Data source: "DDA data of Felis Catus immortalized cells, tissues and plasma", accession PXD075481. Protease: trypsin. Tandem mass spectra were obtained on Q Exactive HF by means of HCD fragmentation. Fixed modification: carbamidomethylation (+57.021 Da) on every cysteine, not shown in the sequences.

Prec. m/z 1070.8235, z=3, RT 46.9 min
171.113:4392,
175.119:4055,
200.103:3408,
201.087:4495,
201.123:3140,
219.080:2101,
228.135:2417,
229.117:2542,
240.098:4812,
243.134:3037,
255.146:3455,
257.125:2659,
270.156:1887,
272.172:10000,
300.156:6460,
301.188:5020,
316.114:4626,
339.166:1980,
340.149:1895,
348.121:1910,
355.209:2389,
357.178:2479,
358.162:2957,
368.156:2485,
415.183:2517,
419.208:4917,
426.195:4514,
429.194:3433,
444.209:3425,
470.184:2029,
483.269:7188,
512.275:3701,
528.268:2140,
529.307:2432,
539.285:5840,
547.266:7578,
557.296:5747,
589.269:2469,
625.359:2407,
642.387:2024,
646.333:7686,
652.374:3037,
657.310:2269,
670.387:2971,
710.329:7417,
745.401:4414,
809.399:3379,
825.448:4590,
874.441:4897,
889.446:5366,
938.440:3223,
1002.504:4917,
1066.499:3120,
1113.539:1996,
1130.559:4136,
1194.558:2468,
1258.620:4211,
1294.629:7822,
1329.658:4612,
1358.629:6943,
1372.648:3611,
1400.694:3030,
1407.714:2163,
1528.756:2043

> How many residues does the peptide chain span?
Length: 29 residues.

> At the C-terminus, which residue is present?
Arginine (R).

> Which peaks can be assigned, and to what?
y2 272.172; y6-CH4SO 646.333; y5 547.266; y6 710.329; y5-CH4SO 483.269; b3 300.156; y3 419.208; y9-CH4SO 1002.504; y8-CH4SO 874.441; internal-AED 316.114; y12-CH4SO 1329.658; y7-CH4SO 745.401; b2 171.113; y11-CH4SO 1258.620; y10-CH4SO 1130.559; y1 175.119; y2-NH3 255.146; y7 809.399; y8 938.440; y9 1066.499; y13-CH4SO 1400.694; internal-EDL 358.162; b4 415.183; internal-EVQ 357.178; y10-NH3²⁺ 589.269; y10 1194.558; y3-CH4SO 355.209; b6 657.310; b5 528.268; y14-CH4SO 1528.756; internal-EVQ-H2O 339.166; internal-M[+15.9949]AE 348.121; internal-EDL-H2O 340.149

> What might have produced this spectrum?
VAEDLESEGLM[+15.9949]AEEVQAAQQQEVYGAM[+15.9949]PR (confident)
Probably mixed in: SGLGELILPENEPGSSIM[+15.9949]PGK, 2+, precursor 1071.04. Ions: y3 301.188; b5 444.209; b6 557.296; y9 889.446; y13 1358.629